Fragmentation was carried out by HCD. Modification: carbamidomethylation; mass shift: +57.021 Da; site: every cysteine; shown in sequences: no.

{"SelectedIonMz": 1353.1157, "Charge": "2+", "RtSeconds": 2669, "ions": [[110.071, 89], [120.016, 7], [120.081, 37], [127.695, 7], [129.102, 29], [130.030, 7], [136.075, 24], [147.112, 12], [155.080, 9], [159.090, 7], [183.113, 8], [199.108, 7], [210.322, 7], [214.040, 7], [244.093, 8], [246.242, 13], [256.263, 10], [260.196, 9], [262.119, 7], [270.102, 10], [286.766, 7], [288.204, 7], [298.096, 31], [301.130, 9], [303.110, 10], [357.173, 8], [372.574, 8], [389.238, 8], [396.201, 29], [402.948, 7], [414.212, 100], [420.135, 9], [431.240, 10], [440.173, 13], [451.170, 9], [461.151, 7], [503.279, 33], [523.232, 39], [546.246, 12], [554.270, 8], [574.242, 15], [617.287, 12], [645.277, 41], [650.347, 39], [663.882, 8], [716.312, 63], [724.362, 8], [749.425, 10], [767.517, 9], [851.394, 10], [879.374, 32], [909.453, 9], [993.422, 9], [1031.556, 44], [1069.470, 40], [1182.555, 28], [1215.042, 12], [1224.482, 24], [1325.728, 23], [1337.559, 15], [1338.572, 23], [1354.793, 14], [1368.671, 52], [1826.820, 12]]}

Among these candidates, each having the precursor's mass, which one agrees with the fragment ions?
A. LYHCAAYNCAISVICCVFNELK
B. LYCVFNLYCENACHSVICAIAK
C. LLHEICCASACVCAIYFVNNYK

A fits best.

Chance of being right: 99%
Ion assignments: 110.071 immonium H, 120.081 immonium F, 129.102 y_1-H2O, 136.075 immonium Y, 147.112 y_1, 244.093 int NE, 260.196 y_2, 262.119 int FN, 270.102 int HC-CO, 298.096 int HC, 301.130 int YH, 303.110 int CAA, 357.173 int NEL, 389.238 y_3, 396.201 b_3-H2O, 414.212 b_3, 420.135 int CCV, 503.279 y_4, 546.246 a_4, 574.242 b_4, 617.287 a_5, 645.277 b_5, 650.347 y_5, 716.312 b_6, 749.425 y_6, 879.374 b_7, 909.453 y_7, 993.422 b_8, 1069.470 y_8, 1182.555 y_9, 1215.042 y_20²⁺, 1224.482 b_10, 1337.559 b_11, 1338.572 b_11 13C, 1368.671 y_11